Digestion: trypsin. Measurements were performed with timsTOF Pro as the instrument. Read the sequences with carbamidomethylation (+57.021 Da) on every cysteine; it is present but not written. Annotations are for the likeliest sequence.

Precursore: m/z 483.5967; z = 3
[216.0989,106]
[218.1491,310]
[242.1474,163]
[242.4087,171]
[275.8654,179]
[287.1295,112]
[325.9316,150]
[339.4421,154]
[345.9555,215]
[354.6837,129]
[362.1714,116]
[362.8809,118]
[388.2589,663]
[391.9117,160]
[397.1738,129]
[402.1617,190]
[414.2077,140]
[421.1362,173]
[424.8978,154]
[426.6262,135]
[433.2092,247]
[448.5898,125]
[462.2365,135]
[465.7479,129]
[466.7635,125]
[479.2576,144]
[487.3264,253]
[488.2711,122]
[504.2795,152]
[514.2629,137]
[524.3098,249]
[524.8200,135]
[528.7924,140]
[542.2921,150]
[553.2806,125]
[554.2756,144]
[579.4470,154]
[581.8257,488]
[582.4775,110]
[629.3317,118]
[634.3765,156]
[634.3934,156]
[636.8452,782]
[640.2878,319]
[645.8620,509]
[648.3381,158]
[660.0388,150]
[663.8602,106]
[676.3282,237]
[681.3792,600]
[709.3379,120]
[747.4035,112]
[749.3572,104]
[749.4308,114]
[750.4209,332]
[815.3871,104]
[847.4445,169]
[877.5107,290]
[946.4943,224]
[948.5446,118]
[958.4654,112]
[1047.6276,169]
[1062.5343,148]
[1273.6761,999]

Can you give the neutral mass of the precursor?
Result 1447.768 Da; calc: (m/z − 1.00728) × 3.

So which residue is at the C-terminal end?
K (lysine).

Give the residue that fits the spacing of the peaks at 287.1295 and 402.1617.
The gap amounts to 115.0322; the matching residue is aspartate (D) at residue mass 115.0269.

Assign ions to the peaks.
  218.1491 y2 +AK
  388.2589 y4 +AV
  487.3264 y5 +V
  634.3934 y6 +F
  749.4308 y7 +D
  877.5107 y8 +K
  948.5446 y9 +A
  1047.6276 y10 +V
  524.3098 y10(2+)
  581.8257 y11(2+) +D
  645.8620 y12(2+) +Q
  681.3792 y13(2+) +A
  287.1295 b3 +SAQ
  402.1617 b4 +D
  815.3871 b8
  1273.6761 y12-NH3
  636.8452 y12-H2O(2+)
  242.1474 int(AVA)
  362.1714 int(DFV)
  433.2092 int(DFVA)
  462.2365 int(AKDF)

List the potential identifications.
SAQDVAKDFVAVAK - 99%